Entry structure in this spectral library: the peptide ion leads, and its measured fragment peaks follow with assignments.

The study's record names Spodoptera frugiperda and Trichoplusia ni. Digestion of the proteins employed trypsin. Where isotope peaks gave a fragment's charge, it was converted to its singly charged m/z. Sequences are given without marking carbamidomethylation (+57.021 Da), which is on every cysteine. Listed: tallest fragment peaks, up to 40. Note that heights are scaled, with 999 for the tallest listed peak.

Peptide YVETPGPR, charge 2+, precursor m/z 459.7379
110.0714 ... 30
115.0866 ... 15
119.0492 ... 25
129.1023 ... 31
130.0864 ... 16
136.0755 ... 999 <immonium Y>
147.1126 ... 18
155.0812 ... 17 <int. PG>
157.0970 ... 46
175.1187 ... 63 <y1>
185.0916 ... 41
190.1223 ... 29
201.1230 ... 31 <int. VE-28>
212.1389 ... 29
213.0867 ... 25
213.6263 ... 40 <y4(2+)>
229.1177 ... 33 <int. VE>
235.1437 ... 709 <a2>
263.1384 ... 130 <b2>
269.1605 ... 22
272.1715 ... 21 <y2>
312.1656 ... 25 <y3-17>
329.1926 ... 29 <y3>
366.2130 ... 24
392.1847 ... 20 <b3>
409.2192 ... 176 <y4-17>
426.2453 ... 286 <y4>
472.2846 ... 24
473.2897 ... 36
483.2665 ... 64
509.2821 ... 80 <y5-18>
527.2931 ... 213 <y5>
544.3278 ... 17
612.3086 ... 44
638.3232 ... 133 <y6-18>
645.3744 ... 27
656.3349 ... 582 <y6>
689.3931 ... 21
732.4054 ... 59
755.4030 ... 128 <y7>
Confidence: high, 99%